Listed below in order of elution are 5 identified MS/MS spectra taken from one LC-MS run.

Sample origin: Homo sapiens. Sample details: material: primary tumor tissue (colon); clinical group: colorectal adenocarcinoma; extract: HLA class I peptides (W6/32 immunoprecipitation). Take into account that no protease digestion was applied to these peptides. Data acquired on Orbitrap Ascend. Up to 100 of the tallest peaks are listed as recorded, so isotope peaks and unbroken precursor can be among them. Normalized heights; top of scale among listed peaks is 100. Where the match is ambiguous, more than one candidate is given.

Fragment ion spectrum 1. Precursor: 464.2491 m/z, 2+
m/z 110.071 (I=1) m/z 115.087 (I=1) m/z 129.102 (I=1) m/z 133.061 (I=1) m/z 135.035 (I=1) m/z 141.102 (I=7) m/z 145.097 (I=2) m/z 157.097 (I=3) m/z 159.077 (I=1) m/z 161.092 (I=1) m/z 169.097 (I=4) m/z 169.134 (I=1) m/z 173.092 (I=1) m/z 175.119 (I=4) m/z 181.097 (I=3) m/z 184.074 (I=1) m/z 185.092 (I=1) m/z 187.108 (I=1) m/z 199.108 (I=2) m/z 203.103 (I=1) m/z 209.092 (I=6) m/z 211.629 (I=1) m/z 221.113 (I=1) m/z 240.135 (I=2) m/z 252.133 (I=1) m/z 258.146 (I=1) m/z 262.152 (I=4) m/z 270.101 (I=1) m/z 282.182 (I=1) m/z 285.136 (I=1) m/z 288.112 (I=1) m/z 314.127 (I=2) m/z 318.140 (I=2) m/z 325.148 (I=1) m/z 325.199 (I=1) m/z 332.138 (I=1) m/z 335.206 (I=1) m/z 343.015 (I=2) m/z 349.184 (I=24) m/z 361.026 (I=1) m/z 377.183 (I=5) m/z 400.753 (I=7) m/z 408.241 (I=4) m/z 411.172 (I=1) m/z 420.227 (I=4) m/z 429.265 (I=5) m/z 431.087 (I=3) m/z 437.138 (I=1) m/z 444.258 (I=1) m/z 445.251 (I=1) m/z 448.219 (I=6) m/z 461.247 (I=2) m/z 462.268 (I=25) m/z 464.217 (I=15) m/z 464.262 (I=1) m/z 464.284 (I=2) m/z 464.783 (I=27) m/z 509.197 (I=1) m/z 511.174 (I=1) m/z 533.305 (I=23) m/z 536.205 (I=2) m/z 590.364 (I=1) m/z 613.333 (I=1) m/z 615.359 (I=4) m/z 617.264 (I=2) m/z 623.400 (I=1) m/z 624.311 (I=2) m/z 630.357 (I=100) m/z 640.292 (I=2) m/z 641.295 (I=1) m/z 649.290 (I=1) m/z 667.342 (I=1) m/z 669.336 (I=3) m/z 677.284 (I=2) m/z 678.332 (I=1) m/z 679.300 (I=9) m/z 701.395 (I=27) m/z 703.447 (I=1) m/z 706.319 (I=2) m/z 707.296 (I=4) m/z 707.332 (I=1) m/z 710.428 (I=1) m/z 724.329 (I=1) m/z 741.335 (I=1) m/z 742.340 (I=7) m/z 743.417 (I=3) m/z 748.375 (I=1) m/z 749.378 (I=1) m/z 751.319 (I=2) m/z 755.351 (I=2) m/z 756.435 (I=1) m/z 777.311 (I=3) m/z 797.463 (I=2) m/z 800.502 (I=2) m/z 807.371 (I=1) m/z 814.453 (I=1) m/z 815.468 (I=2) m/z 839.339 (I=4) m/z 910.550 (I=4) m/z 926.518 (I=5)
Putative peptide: EPAPALSSR
Assignment confidence: 99%
Marked peaks: 141.102 is internal PA-CO; 169.097 is internal PA; 175.119 is y1; 199.108 is a2; 209.092 is b2-H2O; 240.135 is internal APA; 262.152 is y2; 282.182 is internal PAL; 349.184 is y3; 377.183 is b4-H2O; 444.258 is y4-H2O; 448.219 is b5-H2O; 462.268 is y4; 533.305 is y5; 613.333 is y6-NH3; 630.357 is y6; 701.395 is y7

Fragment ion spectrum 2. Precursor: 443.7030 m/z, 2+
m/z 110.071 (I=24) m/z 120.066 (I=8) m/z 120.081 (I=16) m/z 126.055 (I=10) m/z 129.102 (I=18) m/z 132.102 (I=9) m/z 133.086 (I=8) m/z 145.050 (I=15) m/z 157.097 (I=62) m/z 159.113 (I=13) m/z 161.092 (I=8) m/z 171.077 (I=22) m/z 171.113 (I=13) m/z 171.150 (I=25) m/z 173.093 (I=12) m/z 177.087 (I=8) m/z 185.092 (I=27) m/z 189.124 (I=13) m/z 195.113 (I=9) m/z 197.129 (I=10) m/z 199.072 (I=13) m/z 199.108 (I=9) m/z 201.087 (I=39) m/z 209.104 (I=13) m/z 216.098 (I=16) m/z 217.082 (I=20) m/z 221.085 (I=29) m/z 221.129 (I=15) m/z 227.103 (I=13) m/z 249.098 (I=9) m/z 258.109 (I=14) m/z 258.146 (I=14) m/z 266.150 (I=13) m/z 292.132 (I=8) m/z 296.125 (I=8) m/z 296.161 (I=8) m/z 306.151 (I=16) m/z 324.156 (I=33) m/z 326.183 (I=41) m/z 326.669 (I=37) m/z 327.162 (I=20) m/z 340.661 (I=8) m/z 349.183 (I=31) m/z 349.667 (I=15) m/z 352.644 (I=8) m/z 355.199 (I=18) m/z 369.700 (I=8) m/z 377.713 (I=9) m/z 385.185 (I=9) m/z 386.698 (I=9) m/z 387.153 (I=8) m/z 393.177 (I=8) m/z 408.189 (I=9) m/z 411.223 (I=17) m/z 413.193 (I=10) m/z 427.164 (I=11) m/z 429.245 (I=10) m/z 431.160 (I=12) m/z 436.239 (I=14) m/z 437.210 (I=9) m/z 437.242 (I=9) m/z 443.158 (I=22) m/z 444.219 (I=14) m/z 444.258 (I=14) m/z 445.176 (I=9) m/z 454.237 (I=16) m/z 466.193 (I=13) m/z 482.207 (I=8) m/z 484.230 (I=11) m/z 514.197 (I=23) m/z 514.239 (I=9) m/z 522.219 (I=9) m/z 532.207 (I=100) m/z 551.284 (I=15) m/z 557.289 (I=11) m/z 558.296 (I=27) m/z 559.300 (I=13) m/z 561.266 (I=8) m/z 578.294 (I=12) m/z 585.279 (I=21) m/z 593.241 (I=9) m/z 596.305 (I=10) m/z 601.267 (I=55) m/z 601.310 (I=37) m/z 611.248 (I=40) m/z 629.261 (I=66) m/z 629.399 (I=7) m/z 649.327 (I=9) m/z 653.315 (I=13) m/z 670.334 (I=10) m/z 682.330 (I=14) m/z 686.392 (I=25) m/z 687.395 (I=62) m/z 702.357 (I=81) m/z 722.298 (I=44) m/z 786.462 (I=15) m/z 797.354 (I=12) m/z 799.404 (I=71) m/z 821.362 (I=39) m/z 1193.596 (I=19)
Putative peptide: SPMDTPPAA
Assignment confidence: 98%
Marked peaks: 157.097 is a2; 161.092 is y2; 185.092 is b2; 258.146 is y3; 266.150 is internal PPA; 296.161 is internal TPP; 355.199 is y4; 431.160 is b4; 445.176 is internal PMDT; 514.197 is b5-H2O; 532.207 is b5; 601.267 is a6; 611.248 is b6-H2O; 629.261 is b6; 797.354 is b8

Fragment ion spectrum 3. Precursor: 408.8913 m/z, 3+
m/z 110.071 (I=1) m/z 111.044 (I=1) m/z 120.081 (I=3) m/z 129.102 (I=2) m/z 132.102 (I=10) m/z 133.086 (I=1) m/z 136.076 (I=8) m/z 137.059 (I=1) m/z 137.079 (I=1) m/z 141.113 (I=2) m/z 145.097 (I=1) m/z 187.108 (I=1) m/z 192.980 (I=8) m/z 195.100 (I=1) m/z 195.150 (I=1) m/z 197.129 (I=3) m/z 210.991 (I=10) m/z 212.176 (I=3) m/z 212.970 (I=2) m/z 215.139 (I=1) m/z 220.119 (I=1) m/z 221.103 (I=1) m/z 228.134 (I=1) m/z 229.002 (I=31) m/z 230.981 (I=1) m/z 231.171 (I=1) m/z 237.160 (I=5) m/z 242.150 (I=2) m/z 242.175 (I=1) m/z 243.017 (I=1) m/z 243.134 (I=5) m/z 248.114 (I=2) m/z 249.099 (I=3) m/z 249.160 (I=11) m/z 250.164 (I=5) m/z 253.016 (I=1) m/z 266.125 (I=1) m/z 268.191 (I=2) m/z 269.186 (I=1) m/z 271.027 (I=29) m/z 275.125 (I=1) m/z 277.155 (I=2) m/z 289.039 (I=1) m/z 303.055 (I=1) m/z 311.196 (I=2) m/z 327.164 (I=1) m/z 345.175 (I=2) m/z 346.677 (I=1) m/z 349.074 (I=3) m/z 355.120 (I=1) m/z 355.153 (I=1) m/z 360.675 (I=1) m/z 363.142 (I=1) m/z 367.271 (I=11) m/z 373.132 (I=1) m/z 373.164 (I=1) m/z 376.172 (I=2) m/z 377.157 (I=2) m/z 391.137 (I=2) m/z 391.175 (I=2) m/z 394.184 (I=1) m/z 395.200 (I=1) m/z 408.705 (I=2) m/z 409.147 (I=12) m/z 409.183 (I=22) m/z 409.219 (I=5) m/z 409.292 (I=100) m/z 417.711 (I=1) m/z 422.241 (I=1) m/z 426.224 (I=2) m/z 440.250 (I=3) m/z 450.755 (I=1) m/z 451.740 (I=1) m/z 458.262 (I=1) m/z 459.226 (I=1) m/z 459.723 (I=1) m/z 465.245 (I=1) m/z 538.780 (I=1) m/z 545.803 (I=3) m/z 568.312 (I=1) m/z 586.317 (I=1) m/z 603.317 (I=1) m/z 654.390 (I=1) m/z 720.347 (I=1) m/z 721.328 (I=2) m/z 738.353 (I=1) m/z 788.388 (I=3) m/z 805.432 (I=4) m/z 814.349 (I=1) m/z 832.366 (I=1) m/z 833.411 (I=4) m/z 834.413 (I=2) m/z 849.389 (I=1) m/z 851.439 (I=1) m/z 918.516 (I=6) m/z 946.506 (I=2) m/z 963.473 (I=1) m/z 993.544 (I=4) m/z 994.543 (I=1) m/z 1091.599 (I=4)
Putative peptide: QHQKSELLEL
Assignment confidence: 99%
Marked peaks: 110.071 is imm H; 132.102 is y1; 243.134 is y2-H2O; 248.114 is b2-H2O; 249.099 is b2-NH3; 266.125 is b2; 360.675 is b6-H2O^2; 376.172 is b3-H2O; 377.157 is b3-NH3; 394.184 is b3; 417.711 is b7-NH3^2; 426.224 is b7^2; 720.347 is b6-H2O; 721.328 is b6-NH3; 738.353 is b6; 851.439 is b7; 946.506 is b8-H2O

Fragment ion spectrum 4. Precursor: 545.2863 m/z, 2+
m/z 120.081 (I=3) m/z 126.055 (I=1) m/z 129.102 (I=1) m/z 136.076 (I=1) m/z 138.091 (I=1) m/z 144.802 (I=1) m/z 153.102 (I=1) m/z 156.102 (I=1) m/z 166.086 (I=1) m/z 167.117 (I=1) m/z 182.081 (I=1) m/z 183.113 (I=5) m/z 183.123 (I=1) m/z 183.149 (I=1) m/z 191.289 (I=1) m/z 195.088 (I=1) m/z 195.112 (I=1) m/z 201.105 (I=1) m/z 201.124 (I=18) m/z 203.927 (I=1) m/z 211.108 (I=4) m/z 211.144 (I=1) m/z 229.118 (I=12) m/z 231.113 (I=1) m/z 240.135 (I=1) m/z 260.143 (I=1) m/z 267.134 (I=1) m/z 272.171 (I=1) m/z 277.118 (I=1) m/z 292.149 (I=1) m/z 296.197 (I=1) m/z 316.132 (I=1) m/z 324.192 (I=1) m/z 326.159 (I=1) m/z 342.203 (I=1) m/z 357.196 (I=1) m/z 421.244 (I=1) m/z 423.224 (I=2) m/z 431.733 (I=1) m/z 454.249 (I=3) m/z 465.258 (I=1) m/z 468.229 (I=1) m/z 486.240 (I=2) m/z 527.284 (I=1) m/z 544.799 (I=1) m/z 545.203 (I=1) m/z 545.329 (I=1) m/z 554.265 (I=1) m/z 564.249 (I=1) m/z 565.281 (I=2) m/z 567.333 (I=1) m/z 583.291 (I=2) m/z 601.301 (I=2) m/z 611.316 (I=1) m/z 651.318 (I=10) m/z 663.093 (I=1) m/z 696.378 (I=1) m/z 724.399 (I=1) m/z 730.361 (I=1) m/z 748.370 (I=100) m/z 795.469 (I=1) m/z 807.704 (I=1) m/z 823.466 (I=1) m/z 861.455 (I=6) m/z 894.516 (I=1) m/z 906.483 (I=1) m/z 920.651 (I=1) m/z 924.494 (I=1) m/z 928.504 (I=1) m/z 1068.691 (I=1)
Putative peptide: EVIPPMKEF
Assignment confidence: 99%
Marked peaks: 120.081 is imm F; 166.086 is y1; 167.117 is internal PP-CO; 183.149 is internal IP-CO; 195.112 is internal PP; 201.124 is a2; 211.108 is b2-H2O; 211.144 is internal IP; 229.118 is b2; 260.143 is internal MK; 277.118 is y2-H2O; 324.192 is b3-H2O; 326.159 is y5^2; 342.203 is b3; 357.196 is internal PMK; 421.244 is b4-H2O; 423.224 is y3; 454.249 is internal PPMK; 486.240 is internal PMKE; 554.265 is y4; 583.291 is internal PPMKE; 651.318 is y5; 730.361 is y6-H2O; 748.370 is y6; 861.455 is y7; 906.483 is b8-H2O; 924.494 is b8

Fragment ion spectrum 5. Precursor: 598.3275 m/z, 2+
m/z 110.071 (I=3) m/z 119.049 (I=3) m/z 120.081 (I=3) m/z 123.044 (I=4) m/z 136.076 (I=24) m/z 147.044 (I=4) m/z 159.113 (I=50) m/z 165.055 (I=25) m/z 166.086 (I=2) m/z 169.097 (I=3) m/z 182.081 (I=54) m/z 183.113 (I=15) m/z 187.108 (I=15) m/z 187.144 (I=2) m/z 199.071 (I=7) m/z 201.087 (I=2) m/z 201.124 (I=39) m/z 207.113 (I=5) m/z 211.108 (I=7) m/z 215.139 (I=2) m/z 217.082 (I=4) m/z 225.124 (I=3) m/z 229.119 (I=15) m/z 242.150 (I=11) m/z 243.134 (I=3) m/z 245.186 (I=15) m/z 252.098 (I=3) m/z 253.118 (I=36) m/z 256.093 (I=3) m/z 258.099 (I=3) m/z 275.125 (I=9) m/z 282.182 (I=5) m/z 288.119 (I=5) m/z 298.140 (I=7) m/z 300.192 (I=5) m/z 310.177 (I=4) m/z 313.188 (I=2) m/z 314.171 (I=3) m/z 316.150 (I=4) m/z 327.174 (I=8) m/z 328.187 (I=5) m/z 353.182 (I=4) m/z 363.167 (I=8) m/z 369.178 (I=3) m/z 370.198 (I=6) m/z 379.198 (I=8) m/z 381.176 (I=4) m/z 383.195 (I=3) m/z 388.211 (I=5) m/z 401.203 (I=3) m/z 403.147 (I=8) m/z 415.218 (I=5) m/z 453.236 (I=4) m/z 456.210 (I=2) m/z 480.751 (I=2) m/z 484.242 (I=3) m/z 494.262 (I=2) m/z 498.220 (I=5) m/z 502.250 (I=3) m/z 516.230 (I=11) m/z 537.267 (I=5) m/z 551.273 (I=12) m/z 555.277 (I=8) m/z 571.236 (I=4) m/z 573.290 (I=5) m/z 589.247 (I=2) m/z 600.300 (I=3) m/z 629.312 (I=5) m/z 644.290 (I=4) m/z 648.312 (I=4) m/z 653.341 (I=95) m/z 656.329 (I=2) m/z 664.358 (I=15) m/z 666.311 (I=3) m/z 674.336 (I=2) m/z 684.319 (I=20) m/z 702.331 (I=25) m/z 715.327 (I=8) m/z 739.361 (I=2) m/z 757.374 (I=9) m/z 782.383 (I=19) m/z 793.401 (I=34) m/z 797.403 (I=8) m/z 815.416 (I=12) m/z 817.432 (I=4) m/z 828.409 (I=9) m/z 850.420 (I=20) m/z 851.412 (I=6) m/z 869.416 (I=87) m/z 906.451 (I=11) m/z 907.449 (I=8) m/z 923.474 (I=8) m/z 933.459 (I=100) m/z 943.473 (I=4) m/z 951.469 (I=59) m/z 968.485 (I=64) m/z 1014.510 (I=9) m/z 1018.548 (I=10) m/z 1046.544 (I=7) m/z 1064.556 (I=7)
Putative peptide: HHIYLEGTLL
Assignment confidence: 99%
Marked peaks: 110.071 is imm H; 136.076 is imm Y; 245.186 is y2; 275.125 is b2; 288.119 is internal EGT; 370.198 is b3-H2O; 388.211 is b3; 401.203 is internal LEGT; 551.273 is b4; 664.358 is b5; 793.401 is b6; 850.420 is b7; 923.474 is a8; 933.459 is b8-H2O; 951.469 is b8; 1046.544 is b9-H2O; 1064.556 is b9
Further peaks fit a co-eluting peptide: SVIDSAELQAY (2+), giving 182.081 is y1; 187.108 is b2; 253.118 is y2; 300.192 is b3; 381.176 is y3; 415.218 is b4; 494.262 is y4; 502.250 is b5; 573.290 is b6; 702.331 is b7; 815.416 is b8; 943.473 is b9; 1014.510 is b10